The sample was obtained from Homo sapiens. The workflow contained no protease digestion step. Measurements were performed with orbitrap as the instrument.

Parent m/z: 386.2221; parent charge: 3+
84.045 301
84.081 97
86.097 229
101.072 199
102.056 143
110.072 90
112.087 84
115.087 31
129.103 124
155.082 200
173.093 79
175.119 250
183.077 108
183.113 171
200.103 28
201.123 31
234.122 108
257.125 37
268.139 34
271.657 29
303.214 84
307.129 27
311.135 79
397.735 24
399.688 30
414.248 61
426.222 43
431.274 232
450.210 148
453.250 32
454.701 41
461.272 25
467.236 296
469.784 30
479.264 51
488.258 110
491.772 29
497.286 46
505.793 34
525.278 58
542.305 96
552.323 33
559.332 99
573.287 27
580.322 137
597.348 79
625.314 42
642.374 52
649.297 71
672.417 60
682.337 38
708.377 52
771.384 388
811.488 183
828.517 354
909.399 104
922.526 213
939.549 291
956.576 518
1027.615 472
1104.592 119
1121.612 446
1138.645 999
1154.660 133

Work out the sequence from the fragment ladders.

The precursor at m/z 386.2221 with charge 3+ has a neutral mass of 1155.644 Da.

y ladder (C-terminus first), start = water + proton (19.018):
y1 175.119: +156.101 = R
y2 303.214: +128.095 = K
y3 431.274: +128.060 = Q
y4 559.332: +128.058 = Q
y5 672.417: +113.085 = L/I
y6 828.517: +156.100 = R
y7 956.576: +128.059 = Q
y8 1027.615: +71.039 = A
From the last y ion to the whole peptide (MH+): 129.04 = E

The matched peptide is EAQRLQQKR, calculated mass 1155.647 Da. Caveat: nothing in these steps tells L from I.

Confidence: confident, 99%
Marked peaks: immonium E-H2O (84.05), immonium K-NH3 (84.08), immonium L/I (86.10), immonium Q (101.07), a1 (102.06), immonium R-NH3 (112.09), a2 (173.09), y1 (175.12), b2-H2O (183.08), internal AQ (200.10), b4-H2O²⁺ (234.12), internal QQ (257.13), y4-NH3²⁺ (271.66), y2 (303.21), b3-H2O (311.14), y3-NH3 (414.25), y3 (431.27), b4-H2O (467.24), b8²⁺ (491.77), y8-NH3²⁺ (505.79), y4-NH3 (542.31), y4 (559.33), b5-H2O (580.32), y5 (672.42), b6-H2O (708.38), y6-NH3 (811.49), y6 (828.52), y7-NH3 (939.55), y7 (956.58), y8 (1027.62)